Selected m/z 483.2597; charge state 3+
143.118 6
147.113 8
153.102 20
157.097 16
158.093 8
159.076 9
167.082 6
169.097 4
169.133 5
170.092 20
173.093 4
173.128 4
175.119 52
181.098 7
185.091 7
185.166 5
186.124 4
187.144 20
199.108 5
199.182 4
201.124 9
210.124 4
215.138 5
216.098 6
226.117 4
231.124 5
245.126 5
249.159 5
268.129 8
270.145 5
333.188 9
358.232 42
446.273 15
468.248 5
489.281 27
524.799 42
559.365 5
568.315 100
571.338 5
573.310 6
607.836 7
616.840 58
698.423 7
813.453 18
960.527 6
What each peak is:
175.119	y1 +R
333.188	y3 +AS
446.273	y4 +L
358.232	y6²⁺ +RI
489.281	y8²⁺ +FD
524.799	y9²⁺ +A
568.315	y10²⁺ +S
616.840	y11²⁺ +P
216.098	b3 +GGT
158.093	y1-NH3
245.126	y2-NH3
813.453	y7-NH3
960.527	y8-NH3
607.836	y11-H2O²⁺
157.097	int. PS-CO
159.076	int. GT
167.082	int. PS-H2O
181.098	int. TP-H2O
185.091	int. PS
199.108	int. TP
Sequence: GGTPSAFDRILASR
Match confidence: 0.99
Elemental formula: C62H102N20O20 | Mass error: -0.5 ppm | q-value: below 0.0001 | Taxon: Equus caballus | Order taken from the database: G1-T3, F7-D8, R9-I10, A12-S13

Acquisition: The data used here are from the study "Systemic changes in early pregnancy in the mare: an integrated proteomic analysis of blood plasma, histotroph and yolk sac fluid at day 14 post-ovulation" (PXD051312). The sample was sourced from Equus caballus. Plasma lysed in Na2CO3 with inhibitors, sonicated, urea/thiourea denatured, reduced (DTT), alkylated (iodoacetamide), Lys-C/trypsin digested, lipids precipitated with formic acid, desalted; processed in batches of 12; LC-MS/MS on Orbitrap (Exactive Plus / Exploris 480). Protease for the digest: trypsin. Precursor fragmentation: HCD.